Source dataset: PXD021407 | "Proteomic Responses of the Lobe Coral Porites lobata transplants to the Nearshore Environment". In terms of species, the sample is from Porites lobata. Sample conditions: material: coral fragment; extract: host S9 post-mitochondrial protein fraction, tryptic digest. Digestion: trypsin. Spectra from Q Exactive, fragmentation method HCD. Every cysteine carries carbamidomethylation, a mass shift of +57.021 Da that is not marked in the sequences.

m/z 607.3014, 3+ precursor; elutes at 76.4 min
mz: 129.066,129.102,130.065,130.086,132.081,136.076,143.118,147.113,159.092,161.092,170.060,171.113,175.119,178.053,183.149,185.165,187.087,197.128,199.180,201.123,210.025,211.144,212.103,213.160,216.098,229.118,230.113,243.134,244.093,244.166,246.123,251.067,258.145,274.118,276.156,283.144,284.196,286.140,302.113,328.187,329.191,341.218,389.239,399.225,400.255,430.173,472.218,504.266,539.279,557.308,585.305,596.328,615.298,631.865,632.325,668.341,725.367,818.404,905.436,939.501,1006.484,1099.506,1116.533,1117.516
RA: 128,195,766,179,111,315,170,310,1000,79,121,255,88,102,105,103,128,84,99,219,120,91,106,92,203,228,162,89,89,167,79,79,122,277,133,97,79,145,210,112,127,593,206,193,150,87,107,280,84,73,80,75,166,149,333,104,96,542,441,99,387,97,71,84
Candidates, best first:
1) LGIDWTQTSWQDLEK, high
Precursor mass error: +1.9 ppm
Cleavages seen: 12 of 14
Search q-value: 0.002
Residues whose order the peaks leave open: L1-G2, T6-Q7
Fragment matches: 129.10 y(1)-H2O | 130.09 y(1)-NH3 | 143.12 a(2) | 147.11 y(1) | 159.09 imm(W) | 171.11 b(2) | 201.12 internal-ID-CO | 212.10 internal-TQ-H2O | 216.10 internal-QD-CO | 229.12 internal-ID | 230.11 internal-TQ | 243.13 internal-LE | 244.09 internal-QD | 246.12 internal-SW-CO | 258.15 y(2)-H2O | 274.12 internal-SW | 276.16 y(2) | 284.20 b(3) | 286.14 internal-GID | 302.11 internal-DW | 389.24 y(3) | 399.23 b(4) | 430.17 internal-WQD | 472.22 internal-GIDW | 504.27 y(4) | 557.31 a(5) | 585.31 b(5) | 615.30 y(5)-NH3 | 632.33 y(5) | 668.34 b(6)-H2O | 818.40 y(6) | 905.44 y(7) | 1006.48 y(8) | 1116.53 y(9)-H2O | 1117.52 y(9)-NH3